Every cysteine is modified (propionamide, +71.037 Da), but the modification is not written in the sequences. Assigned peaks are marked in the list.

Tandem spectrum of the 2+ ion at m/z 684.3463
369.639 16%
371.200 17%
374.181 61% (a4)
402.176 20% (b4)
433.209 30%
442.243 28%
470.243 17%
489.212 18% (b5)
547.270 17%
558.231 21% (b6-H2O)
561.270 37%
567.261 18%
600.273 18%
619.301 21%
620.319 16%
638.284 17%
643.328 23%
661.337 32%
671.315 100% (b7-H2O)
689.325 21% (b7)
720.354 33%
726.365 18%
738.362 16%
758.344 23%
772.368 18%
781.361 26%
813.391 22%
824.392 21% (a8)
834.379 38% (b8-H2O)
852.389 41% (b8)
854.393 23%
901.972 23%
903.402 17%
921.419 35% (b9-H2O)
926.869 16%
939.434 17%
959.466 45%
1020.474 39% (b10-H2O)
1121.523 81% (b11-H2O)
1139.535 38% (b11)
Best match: ASGWSSIYSVTIP
Match confidence: 0.99
Also possible: n/a
Modified residues: none; Elemental formula: C63H94N14O20; Theoretical neutral mass: 1366.6769 Da; Matched intensity: 47%; Backbone bonds with an ion: 5 of 12; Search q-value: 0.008; Precursor neutral mass: 1366.678 Da; Order not shown by the fragments: A1-W4, S6-I7, S9-T11, I12-P13

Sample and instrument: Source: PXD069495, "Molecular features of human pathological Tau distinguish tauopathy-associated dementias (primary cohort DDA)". The biological source of the sample is Homo sapiens. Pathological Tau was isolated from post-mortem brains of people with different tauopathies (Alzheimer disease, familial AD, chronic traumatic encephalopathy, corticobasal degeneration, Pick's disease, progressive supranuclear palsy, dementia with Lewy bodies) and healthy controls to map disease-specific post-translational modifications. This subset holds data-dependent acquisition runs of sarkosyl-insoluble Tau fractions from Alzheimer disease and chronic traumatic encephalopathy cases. The digest was prepared with trypsin. Instrument = timsTOF Pro.